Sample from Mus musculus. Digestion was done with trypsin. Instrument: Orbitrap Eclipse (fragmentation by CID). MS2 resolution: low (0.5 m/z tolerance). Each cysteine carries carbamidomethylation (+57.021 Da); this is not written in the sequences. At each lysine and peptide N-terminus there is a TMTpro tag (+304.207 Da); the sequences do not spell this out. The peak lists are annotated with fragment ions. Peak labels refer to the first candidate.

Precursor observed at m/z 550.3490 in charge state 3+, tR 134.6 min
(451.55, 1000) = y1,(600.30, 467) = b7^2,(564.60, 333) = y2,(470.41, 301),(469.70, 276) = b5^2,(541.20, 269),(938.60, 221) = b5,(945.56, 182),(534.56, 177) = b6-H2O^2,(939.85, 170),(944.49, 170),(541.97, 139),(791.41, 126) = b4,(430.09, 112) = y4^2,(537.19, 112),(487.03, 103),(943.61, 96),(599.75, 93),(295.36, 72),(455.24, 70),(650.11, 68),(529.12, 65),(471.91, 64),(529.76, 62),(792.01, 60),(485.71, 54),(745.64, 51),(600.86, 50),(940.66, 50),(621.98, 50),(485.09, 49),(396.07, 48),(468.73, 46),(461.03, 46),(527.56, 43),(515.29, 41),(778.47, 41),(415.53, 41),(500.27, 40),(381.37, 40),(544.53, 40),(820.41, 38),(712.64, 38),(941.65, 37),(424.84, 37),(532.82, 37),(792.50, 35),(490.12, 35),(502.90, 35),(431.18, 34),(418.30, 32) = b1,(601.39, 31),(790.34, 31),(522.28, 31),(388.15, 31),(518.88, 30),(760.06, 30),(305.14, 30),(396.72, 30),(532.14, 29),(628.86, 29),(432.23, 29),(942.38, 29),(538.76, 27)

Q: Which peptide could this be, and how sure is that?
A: LYPIFFLK
Confidence in the match: 98%
Not ruled out: nothing close

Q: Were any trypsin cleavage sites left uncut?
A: No site was missed.